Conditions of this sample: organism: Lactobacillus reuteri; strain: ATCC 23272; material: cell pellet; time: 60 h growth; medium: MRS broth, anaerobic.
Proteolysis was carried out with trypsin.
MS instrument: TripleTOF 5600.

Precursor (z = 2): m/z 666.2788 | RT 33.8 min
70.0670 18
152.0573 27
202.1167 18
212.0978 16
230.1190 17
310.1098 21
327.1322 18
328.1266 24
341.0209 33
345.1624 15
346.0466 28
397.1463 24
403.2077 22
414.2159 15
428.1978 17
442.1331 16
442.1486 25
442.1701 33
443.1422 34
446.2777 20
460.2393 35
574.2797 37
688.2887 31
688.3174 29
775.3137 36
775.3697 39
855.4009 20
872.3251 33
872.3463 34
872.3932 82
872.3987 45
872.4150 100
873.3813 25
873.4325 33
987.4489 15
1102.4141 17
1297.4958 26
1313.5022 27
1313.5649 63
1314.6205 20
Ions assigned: 403.2077 y4, 460.2393 y5 +G, 574.2797 y6 +N, 688.3174 y7 +N, 775.3697 y8 +S, 872.3987 y9 +P, 987.4489 y10 +D, 1102.4141 y11 +D, 230.1190 b2 +QT, 872.3463 b8, 855.4009 y9-NH3, 428.1978 y9-NH3^2, 212.0978 b2-H2O, 327.1322 b3-H2O, 328.1266 b3-NH3, 442.1486 b4-H2O, 443.1422 b4-NH3, 202.1167 a2, 70.0670 Imm-P
Peptide matches:
- QTDDPSNNGGGNR - 0.99
Modifications: none
Theoretical neutral mass: 1330.5498 Da
Explained intensity: 40%
Precursor neutral mass: 1330.543 Da